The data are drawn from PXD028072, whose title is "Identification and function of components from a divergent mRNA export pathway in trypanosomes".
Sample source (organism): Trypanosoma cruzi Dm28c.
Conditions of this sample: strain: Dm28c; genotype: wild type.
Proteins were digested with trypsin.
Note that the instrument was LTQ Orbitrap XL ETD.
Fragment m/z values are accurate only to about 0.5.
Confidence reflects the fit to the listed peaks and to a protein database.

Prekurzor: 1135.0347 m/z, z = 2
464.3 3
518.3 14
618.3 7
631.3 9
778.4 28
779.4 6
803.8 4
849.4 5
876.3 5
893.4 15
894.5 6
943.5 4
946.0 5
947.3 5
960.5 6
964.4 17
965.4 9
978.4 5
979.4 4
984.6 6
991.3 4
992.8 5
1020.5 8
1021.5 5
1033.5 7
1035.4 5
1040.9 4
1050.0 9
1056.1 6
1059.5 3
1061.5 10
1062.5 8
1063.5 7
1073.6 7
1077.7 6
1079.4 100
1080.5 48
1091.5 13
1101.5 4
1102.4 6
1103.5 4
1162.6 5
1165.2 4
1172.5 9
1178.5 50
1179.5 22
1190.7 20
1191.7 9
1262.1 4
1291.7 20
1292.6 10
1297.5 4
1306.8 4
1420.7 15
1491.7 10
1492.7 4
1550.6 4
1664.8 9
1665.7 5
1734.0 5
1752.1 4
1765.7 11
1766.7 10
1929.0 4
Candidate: GILGYTDEELVS(fo)ADFINDNR
Conf.: probable
Monoisotopic mass: 2268.0546 Da; Precursor mass error: +0.1 ppm; Share of listed intensity explained: 80%; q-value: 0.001; Order not fixed by the main ion series: G1-I2, L3-G4, D7-E8, N17-R20
Identified fragments: y9 = 1079.4, y10 = 1178.5, y9 M+1 = 1080.5, y6 = 778.4, y10 M+1 = 1179.5, b11 = 1190.7, y11 = 1291.7, y8 = 964.4, y12 = 1420.7, y7 = 893.4, y4 = 518.3, b10 = 1091.5, y15 = 1765.7, y11 M+1 = 1292.6, y15 M+1 = 1766.7, b14 = 1491.7, y9-H2O = 1061.5, y14 = 1664.8, b11-H2O = 1172.5, y18²⁺ = 1050.0, y5 = 631.3, y8 M+1 = 965.4, b11 M+1 = 1191.7, b10-H2O = 1073.6, y7 M+1 = 894.5, b9-H2O = 960.5, y6 M+1 = 779.4, b9 = 978.4, b8 = 849.4, y14 M+1 = 1665.7, y8-NH3 = 947.3, y7-NH3 = 876.3, a11 = 1162.6, y16 = 1929.0, b14 M+1 = 1492.7, b9 M+1 = 979.4